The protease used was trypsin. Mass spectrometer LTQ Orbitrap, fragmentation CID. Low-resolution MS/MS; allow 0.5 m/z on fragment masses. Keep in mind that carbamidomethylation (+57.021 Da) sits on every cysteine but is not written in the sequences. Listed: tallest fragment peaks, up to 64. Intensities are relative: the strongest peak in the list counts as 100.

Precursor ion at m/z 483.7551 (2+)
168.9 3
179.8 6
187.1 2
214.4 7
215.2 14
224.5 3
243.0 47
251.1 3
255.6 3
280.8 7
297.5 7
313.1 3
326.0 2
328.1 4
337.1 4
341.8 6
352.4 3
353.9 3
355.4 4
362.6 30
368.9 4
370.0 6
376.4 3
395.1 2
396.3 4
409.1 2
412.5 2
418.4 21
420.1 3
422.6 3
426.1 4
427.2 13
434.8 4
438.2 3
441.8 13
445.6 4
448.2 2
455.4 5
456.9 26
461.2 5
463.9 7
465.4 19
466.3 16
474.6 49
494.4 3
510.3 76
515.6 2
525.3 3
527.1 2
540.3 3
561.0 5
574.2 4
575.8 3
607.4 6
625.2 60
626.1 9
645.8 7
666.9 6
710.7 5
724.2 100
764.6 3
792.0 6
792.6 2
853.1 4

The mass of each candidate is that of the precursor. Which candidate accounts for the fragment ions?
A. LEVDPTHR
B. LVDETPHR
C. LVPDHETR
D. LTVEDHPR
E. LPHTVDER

Option: A; peptide: LEVDPTHR. Counting the matched b and y ions gives 13 for A, 9 for B, 4 for C, 7 for D and 4 for E.

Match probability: 98%
Matched peaks:
* 215.2 = a2
* 243.0 = b2
* 362.6 = y6^2+
* 395.1 = y3-H2O
* 418.4 = y7-H2O^2+
* 427.2 = y7^2+
* 456.9 = b4
* 474.6 = precursor-H2O^2+
* 510.3 = y4
* 625.2 = y5
* 626.1 = y5 iso1
* 724.2 = y6